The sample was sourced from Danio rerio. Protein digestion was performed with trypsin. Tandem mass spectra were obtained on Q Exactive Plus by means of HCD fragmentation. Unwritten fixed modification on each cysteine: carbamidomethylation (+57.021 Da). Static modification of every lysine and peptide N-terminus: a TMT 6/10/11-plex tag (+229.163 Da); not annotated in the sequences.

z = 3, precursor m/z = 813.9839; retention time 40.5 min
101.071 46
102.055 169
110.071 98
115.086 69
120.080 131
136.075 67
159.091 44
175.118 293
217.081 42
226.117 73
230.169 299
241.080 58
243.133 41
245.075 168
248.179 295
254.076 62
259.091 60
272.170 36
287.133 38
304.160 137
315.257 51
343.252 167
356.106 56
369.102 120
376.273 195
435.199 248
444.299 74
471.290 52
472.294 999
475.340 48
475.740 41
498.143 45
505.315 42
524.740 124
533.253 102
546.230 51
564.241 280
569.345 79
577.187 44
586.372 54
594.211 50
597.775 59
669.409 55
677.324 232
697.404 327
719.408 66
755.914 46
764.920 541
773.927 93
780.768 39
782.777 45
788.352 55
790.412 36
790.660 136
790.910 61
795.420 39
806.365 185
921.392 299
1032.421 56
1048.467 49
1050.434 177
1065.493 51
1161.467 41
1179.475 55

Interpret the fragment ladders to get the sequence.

The precursor sits at m/z 813.9839 with charge 3+, so the neutral mass is 2438.930 Da.

y series read C-terminus first; origin at water plus a proton (19.018):
y1 175.118: +156.100 = R
y2 304.160: +129.042 = E
y3 435.199: +131.039 = M
y4 564.241: +129.042 = E
y5 677.324: +113.083 = L/I
y6 806.365: +129.041 = E
y7 921.392: +115.027 = D
y8 1050.434: +129.042 = E
y9 1179.475: +129.041 = E
Subtract the last y ion from the whole peptide (MH+): 1260.46 = a gap of unknown composition

Start at 1.007 (a proton) and follow the b series from the N-terminus:
b1 343.252: +342.245 = L/I with the terminal +229.16
b2 472.294: +129.042 = E
b3 569.345: +97.051 = P
b4 697.404: +128.059 = Q

Joining the ladders at b 697.404 and y 1179.475: 564.07 = a gap of unknown composition

Reading, N- to C-terminus: LEPQ[564.07]EEDELEMER (unresolved stretches are given as masses). L = Leu or Ile.

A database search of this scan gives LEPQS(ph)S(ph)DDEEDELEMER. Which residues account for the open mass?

564.07 Da is S(ph)S(ph)DD, whose residues add up to 564.051.
Peptide mass: 2438.928 Da (calculated).

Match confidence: 0.99
Interpreted peaks: imm Q at 101.07; imm E at 102.06; y(1) at 175.12; DE-CO internal at 217.08; PQ internal at 226.12; tag ion at 230.17; EE-H2O internal at 241.08; EL internal at 243.13; DE internal at 245.08; EE internal at 259.09; y(2)-NH3 at 287.13; y(2) at 304.16; a(1) at 315.26; b(1) at 343.25; y(3) at 435.20; a(2) at 444.30; b(2) at 472.29; y(4)-H2O at 546.23; y(4) at 564.24; b(3) at 569.35; a(4) at 669.41; y(5) at 677.32; b(4) at 697.40; y(6)-H2O at 788.35; y(6) at 806.37; y(7) at 921.39; y(8)-H2O at 1032.42; y(8) at 1050.43; y(9)-H2O at 1161.47; y(9) at 1179.48